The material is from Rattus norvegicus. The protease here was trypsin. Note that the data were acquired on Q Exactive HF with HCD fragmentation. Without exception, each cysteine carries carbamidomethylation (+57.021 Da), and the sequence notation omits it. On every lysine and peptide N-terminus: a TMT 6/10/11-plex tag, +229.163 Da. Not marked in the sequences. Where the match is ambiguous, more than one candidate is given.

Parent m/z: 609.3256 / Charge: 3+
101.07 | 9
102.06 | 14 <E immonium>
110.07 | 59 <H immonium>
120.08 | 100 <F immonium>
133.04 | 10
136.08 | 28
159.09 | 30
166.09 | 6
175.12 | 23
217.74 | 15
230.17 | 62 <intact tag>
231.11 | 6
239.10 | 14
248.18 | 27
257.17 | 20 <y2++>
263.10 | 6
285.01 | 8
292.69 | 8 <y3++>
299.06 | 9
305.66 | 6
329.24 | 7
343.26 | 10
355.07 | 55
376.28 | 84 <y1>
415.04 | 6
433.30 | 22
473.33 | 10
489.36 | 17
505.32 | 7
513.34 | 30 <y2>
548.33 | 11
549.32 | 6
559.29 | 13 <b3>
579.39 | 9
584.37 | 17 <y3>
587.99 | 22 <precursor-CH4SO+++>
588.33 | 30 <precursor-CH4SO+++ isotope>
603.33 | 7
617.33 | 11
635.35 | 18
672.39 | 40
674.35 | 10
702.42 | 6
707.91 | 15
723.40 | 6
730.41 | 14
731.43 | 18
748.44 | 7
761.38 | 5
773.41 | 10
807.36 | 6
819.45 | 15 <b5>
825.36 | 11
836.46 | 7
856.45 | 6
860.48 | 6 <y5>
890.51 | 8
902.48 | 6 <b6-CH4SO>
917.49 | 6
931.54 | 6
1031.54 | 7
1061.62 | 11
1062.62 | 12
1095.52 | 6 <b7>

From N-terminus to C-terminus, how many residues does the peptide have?
Residues: 11.

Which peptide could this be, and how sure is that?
{"AEELFM(+15.99)EFAHK": 0.99}

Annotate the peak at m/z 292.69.
m/z 292.69 corresponds to y3++, i.e. the last 3 residues (AHK), charge 2+.

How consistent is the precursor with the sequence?
The theoretical value, m/z 609.3235, yields a relative error of +3.5 ppm.

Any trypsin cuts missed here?
There are none.